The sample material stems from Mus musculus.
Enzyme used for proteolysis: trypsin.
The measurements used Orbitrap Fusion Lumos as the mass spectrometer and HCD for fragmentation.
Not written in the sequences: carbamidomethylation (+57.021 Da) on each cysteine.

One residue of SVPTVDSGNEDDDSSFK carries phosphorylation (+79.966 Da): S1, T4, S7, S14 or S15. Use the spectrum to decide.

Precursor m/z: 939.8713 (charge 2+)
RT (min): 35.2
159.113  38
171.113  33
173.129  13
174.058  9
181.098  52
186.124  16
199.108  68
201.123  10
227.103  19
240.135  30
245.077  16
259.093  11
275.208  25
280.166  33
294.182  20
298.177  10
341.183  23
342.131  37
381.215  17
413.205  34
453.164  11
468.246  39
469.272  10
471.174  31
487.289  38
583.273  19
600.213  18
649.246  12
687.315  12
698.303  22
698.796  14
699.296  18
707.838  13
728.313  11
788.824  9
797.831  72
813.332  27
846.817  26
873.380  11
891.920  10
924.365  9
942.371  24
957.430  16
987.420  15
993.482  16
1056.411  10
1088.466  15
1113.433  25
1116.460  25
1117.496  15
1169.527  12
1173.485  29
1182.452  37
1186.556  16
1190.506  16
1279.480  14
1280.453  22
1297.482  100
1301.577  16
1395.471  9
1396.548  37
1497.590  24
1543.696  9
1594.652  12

Placement on S7 fits y11 at 1280.453 and y12 at 1395.471; placement on T4 does not. A fit to y15^2 at 846.817, y11 at 1280.453 and y12 at 1395.471 is obtained with S7 and not with S1. Ion evidence (y4 at 468.246, y7 at 813.332 and y10 at 1113.433) fits S7, not S14. So it is S7: SVPTVDS(+79.97)GNEDDDSSFK.

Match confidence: confident, 99%
Fragment annotation: 294.182 -> y2; 381.215 -> y3; 468.246 -> y4; 583.273 -> y5; 698.303 -> y6; 813.332 -> y7; 942.371 -> y8; 1056.411 -> y9; 1113.433 -> y10; 1280.453 -> y11; 1395.471 -> y12; 846.817 -> y15^2; 924.365 -> y8-H2O; 1182.452 -> y11-H3PO4; 1297.482 -> y12-H3PO4; 649.246 -> y12-H3PO4^2; 1396.548 -> y13-H3PO4; 1497.590 -> y14-H3PO4; 1594.652 -> y15-H3PO4; 797.831 -> y15-H3PO4^2; 159.113 -> a2; 171.113 -> internal PT-CO; 173.129 -> internal TV-CO; 181.098 -> internal PT-H2O; 199.108 -> internal PT; 201.123 -> internal TV; 245.077 -> internal ED; 280.166 -> internal VPT-H2O; 298.177 -> internal VPT; 413.205 -> internal PTVD